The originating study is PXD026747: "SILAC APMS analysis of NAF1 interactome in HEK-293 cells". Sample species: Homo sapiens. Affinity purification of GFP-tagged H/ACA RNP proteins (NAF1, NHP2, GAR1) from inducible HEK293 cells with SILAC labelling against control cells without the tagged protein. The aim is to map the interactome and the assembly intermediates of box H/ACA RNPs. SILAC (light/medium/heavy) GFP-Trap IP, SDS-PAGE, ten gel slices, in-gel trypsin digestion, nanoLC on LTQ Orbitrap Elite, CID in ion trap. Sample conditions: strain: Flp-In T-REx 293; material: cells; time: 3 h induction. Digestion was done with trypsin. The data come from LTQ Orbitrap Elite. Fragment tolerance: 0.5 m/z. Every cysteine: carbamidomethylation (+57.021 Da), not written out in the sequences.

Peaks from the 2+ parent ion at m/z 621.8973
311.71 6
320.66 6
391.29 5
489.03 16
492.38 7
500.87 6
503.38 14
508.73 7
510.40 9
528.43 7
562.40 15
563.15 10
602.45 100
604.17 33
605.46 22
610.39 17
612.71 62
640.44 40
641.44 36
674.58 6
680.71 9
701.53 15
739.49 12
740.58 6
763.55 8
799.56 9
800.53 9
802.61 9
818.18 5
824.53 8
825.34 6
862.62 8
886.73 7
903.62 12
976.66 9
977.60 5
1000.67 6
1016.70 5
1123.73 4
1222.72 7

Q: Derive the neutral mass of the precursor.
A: First m/z − 1.00728, then × 2: 1241.780 Da.

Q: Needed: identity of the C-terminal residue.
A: R, that is, arginine.

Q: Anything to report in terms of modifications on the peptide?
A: Yep: a heavy SILAC label on R11.

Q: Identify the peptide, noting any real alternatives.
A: ILITTVPPNLR[Label:13C(6)] (very high, 99%)

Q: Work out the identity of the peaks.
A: y3-17 at 391.29 | y5 at 602.45 | prec-18(2+) at 612.71 | y6 at 701.53 | y7 at 802.61 | y8 at 903.62 | y9 at 1016.70

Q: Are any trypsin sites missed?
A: The peptide contains none.

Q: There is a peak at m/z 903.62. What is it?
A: The peak at m/z 903.62 is the ion y8, which here means the last 8 residues (TTVPPNLR), charge 1+.

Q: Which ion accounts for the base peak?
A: Identity of m/z 602.45: y5 - the last 5 residues (PPNLR), charge 1+.